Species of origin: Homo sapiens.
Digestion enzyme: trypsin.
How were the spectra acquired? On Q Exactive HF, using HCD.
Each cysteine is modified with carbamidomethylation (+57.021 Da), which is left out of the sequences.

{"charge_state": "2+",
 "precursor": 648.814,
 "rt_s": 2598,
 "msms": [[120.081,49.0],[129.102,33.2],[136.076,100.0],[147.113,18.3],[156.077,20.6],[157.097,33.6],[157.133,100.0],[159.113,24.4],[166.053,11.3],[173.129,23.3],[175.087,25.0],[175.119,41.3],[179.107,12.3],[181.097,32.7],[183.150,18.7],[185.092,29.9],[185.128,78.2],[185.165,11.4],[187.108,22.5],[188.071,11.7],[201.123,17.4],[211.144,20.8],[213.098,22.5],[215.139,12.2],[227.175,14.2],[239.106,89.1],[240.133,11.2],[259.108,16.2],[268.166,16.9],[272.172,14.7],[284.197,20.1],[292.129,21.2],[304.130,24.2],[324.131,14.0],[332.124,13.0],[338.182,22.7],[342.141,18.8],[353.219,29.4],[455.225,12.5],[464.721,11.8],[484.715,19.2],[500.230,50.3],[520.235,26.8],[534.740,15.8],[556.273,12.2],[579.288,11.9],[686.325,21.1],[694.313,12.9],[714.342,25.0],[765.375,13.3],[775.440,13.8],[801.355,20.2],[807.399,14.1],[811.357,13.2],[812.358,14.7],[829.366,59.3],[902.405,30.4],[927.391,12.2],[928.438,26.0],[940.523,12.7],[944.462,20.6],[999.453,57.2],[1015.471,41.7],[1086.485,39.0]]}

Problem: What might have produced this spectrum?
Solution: LPSPTDSNFYR [0.99]

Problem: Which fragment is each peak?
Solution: 120.081 is F immonium, 136.076 is Y immonium, 175.119 is y1, 183.150 is a2, 211.144 is b2, 338.182 is y2, 500.230 is y8 2+, 534.740 is y9-H2O 2+, 686.325 is y5, 801.355 is y6, 902.405 is y7, 999.453 is y8, 1086.485 is y9

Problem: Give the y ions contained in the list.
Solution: y1, y2, y5, y6, y7, y8 and y9.

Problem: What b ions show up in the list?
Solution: b2.

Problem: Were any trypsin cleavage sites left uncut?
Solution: No.